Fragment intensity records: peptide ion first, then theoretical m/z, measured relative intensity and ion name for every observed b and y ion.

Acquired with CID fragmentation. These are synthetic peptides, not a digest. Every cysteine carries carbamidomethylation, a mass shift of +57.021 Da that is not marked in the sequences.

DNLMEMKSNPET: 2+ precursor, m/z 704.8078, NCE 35
230.077 12 b2
343.161 29 b3
346.161 39 y3
460.204 6 y4
474.202 18 b4
475.210 2 b8 2+
532.231 1 b9 2+
547.236 7 y5
580.757 7 b10 2+
590.273 7 y10 2+
603.244 22 b5
645.279 100 b11 2+
647.294 7 y11 2+
675.331 29 y6
734.285 18 b6
806.371 40 y7
862.380 9 b7
935.414 53 y8
949.412 9 b8
1063.455 88 b9
1066.454 34 y9
1160.507 1 b10
1179.538 5 y10
1289.550 2 b11

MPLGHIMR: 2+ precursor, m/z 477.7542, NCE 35
175.119 2 y1
229.101 3 b2
268.636 2 b5 2+
278.655 3 y4 2+
306.159 5 y2
307.166 2 y5 2+
342.185 18 b3
363.708 15 y6 2+
399.206 4 b4
412.234 100 y7 2+
419.243 6 y3
536.265 3 b5
556.302 11 y4
613.324 37 y5
649.349 4 b6
726.408 27 y6
780.390 4 b7
823.461 29 y7

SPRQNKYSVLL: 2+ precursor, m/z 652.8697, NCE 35
245.186 6 y2
341.193 5 b3
356.198 2 b6 2+
431.286 3 y4
437.730 12 b7 2+
469.252 5 b4
481.246 8 b8 2+
530.780 52 b9 2+
560.827 8 y9 2+
583.295 13 b5
587.322 100 b10 2+
594.350 3 y5
609.354 4 y10 2+
711.390 18 b6
722.445 1 y6
874.453 14 b7
961.485 4 b8
964.546 1 y8
1060.553 8 b9

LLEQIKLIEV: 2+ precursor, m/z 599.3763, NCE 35
227.175 15 b2
247.129 21 y2
356.218 9 b3
360.213 5 y3
419.773 1 b7 2+
473.297 5 y4
476.315 8 b8 2+
484.277 43 b4
486.292 56 y8 2+
540.837 100 b9 2+
542.834 7 y9 2+
714.476 10 y6
725.456 6 b6
838.540 13 b7
842.535 9 y7
951.624 98 b8
971.577 28 y8
1080.666 23 b9

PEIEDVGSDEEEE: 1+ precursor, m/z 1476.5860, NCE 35
469.229 20 b4
535.188 2 y4
584.256 27 b5
650.215 3 y5
683.325 32 b6
737.247 2 y6
740.346 11 b7
794.269 17 y7
827.378 11 b8
893.337 42 y8
942.405 71 b9
1008.364 25 y9
1071.448 35 b10
1137.407 13 y10
1200.490 55 b11
1250.491 15 y11
1329.533 100 b12
1379.533 2 y12

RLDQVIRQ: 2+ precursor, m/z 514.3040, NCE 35
270.192 6 b2
303.178 5 y2
385.219 92 b3
416.262 3 y3
441.269 100 b7 2+
612.346 19 b5
643.389 77 y5
725.430 26 b6
758.416 10 y6
871.500 8 y7

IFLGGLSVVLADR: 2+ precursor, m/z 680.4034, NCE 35
261.160 36 b2
290.146 8 y2
361.183 25 y3
374.244 14 b3
431.265 6 b4
474.267 44 y4
488.287 14 b5
550.327 64 y11 2+
573.336 81 y5
601.371 44 b6
623.861 11 y12 2+
672.404 53 y6
688.403 3 b7
759.436 100 y7
787.471 19 b8
872.520 17 y8
886.540 17 b9
929.541 33 y9
986.563 86 y10
999.624 11 b10
1070.661 6 b11
1099.647 75 y11
1185.688 6 b12

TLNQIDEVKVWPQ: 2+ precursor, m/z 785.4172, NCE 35
244.129 18 y2
430.208 12 y3
457.241 3 b4
529.277 1 y4
557.301 1 y9 2+
570.325 7 b5
621.330 2 y10 2+
657.372 28 y5
663.856 9 b11 2+
678.351 13 y11 2+
685.352 7 b6
712.383 12 b12 2+
756.440 9 y6
814.394 5 b7
885.483 6 y7
913.463 9 b8
1000.510 30 y8
1041.557 4 b9
1113.594 11 y9
1140.626 22 b10
1241.652 3 y10
1326.705 100 b11

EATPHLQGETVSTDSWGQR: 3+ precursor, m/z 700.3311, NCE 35
303.178 9 y2
325.169 4 b6 2+
360.199 40 y3
389.198 2 b7 2+
399.187 4 b4
425.196 9 y7 2+
468.712 15 y8 2+
482.230 6 b9 2+
518.246 6 y9 2+
532.754 19 b10 2+
536.246 9 b5
546.278 30 y4
568.770 26 y10 2+
582.288 36 b11 2+
625.804 30 b12 2+
633.310 36 y5
649.330 15 b6
661.802 15 y12 2+
676.328 36 b13 2+
725.831 9 y13 2+
733.842 21 b14 2+
748.337 45 y6
777.389 36 b7
782.374 4 y14 2+
834.410 9 b8
849.385 36 y7
850.903 11 y15 2+
870.397 34 b16 2+
899.429 13 y16 2+
936.417 100 y8
949.953 9 y17 2+
963.453 36 b9
985.472 6 y18 2+
1035.485 6 y9
1064.501 11 b10
1136.533 4 y10
1163.569 9 b11
1250.601 2 b12

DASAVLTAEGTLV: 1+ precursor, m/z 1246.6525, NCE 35
658.341 3 b7
729.378 10 b8
858.420 19 b9
915.442 16 b10
1016.490 42 b11
1129.573 100 b12

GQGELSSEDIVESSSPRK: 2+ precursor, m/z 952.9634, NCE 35
372.151 2 b4
400.267 17 y3
485.235 6 b5
487.299 20 y4
501.783 2 y9 2+
572.267 4 b6
574.331 20 y5
623.817 3 y11 2+
659.299 3 b7
661.363 92 y6
667.333 5 y12 2+
710.849 10 y13 2+
767.391 48 y14 2+
788.342 8 b8
790.405 100 y7
831.913 14 y15 2+
860.423 78 y16 2+
879.911 7 b17 2+
889.474 99 y8
903.369 36 b9
924.453 5 y17 2+
1002.558 80 y9
1016.453 16 b10
1115.521 14 b11
1117.585 49 y10
1244.564 14 b12
1246.627 32 y11
1331.596 3 b13
1333.659 56 y12
1418.628 4 b14
1420.691 72 y13
1505.660 4 b15
1533.776 24 y14
1662.818 2 y15
1719.840 8 y16

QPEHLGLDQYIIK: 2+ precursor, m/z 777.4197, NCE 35
260.197 12 y2
355.161 3 b3
373.281 6 y3
388.208 1 b7 2+
390.219 2 y6 2+
445.722 2 b8 2+
475.271 23 y8 2+
492.220 3 b4
531.813 4 y9 2+
536.344 15 y4
591.283 4 b10 2+
600.343 30 y10 2+
605.304 7 b5
647.825 16 b11 2+
662.326 21 b6
664.403 100 y5
704.367 14 b12 2+
713.390 24 y12 2+
779.430 4 y6
890.437 10 b8
892.514 8 y7
949.535 84 y8
1018.495 2 b9
1062.619 26 y9
1181.559 1 b10
1199.678 15 y10
1294.643 3 b11
1328.721 10 y11
1407.727 5 b12

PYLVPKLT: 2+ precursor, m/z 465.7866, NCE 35
233.150 77 y2
261.123 64 b2
349.715 2 b6 2+
361.245 3 y3
374.207 58 b3
406.257 38 b7 2+
458.297 79 y4
473.276 18 b4
557.366 43 y5
570.329 2 b5
670.450 100 y6
698.424 11 b6
811.508 7 b7
833.513 13 y7

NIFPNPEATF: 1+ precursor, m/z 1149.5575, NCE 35
375.203 2 b3
472.255 1 b4
564.266 27 y5
586.298 4 b5
678.309 2 y6
775.362 100 y7
812.394 7 b7
883.431 14 b8
922.430 62 y8
984.479 28 b9
1035.515 2 y9